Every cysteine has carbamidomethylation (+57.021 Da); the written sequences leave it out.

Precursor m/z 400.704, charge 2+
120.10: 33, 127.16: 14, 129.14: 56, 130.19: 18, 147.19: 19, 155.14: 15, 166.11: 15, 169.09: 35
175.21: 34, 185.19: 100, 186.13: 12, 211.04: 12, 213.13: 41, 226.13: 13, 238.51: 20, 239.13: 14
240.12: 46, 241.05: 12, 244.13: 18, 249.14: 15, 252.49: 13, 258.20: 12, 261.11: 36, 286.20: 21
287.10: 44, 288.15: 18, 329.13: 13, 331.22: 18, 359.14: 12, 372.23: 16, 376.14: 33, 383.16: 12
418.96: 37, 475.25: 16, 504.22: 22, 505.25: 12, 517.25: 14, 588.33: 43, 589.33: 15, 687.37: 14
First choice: DPAGERR [65%]
Measured neutral mass: 799.393 Da
Ion assignments: 175.21 is y1, 185.19 is a2, 213.13 is b2, 331.22 is y2, 517.25 is y4, 588.33 is y5, 589.33 is y5 M+1

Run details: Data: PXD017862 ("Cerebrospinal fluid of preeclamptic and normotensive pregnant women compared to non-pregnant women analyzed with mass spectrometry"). The sample analysed here came from Homo sapiens. Recorded for this sample: material: cerebrospinal fluid; clinical group: preeclampsia. Protease for the digest: trypsin. Run on Orbitrap Fusion Lumos. Expect fragment mass errors of up to 0.5 m/z.